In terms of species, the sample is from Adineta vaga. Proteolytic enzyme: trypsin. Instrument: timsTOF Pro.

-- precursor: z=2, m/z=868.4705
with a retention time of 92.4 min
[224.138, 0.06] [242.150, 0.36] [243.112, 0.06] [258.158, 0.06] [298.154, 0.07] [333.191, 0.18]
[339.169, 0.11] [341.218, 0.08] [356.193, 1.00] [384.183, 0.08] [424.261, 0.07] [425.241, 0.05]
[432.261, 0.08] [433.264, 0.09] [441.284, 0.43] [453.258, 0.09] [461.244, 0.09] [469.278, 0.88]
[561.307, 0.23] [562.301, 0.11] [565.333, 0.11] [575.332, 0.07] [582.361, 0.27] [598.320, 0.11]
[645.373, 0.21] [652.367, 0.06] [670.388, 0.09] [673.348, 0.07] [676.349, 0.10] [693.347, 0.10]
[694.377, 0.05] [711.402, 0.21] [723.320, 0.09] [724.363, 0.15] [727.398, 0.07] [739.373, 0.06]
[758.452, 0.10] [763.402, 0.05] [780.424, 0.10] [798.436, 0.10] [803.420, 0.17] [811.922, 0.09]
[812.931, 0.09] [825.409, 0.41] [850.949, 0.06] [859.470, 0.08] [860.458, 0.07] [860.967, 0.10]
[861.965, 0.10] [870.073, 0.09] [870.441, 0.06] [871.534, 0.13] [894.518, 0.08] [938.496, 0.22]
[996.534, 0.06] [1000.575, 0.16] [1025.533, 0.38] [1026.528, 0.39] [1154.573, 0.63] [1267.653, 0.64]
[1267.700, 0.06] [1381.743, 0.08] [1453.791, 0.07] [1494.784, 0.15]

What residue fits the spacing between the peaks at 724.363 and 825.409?
Peak-to-peak difference 101.046; matches threonine (T), residue mass 101.048.

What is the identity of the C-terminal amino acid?
Lysine, written K.

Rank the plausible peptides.
1. IQNIIESLTYEVWK [99%]

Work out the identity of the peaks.
mz,ion
356.193,b3
469.278,b4
1267.653,y10
1154.573,y9
441.284,a4
825.409,y6
1026.528,y8 isotope
1025.533,y8
242.150,b2
582.361,b5
561.307,y4
938.496,y7
711.402,b6
333.191,y2
803.420,y13-NH3++
724.363,y5
1494.784,y12
339.169,b3-NH3
565.333,b5-NH3
798.436,b7
780.424,b7-H2O
461.244,y7-NH3++
811.922,y13++
432.261,y3
859.470,precursor-H2O++
341.218,int NII
739.373,y12-NH3++
224.138,b2-H2O
694.377,b6-NH3

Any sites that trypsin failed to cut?
No missed sites.

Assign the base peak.
Ion: b3. m/z: 356.193. Corresponds to the first 3 residues (IQN), charge 1+.

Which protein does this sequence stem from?
Uncharacterized protein (EDS130_LOCUS46547, A0A815XQA5, Adineta ricciae), residues 58 to 71 (shared; other genes: 5).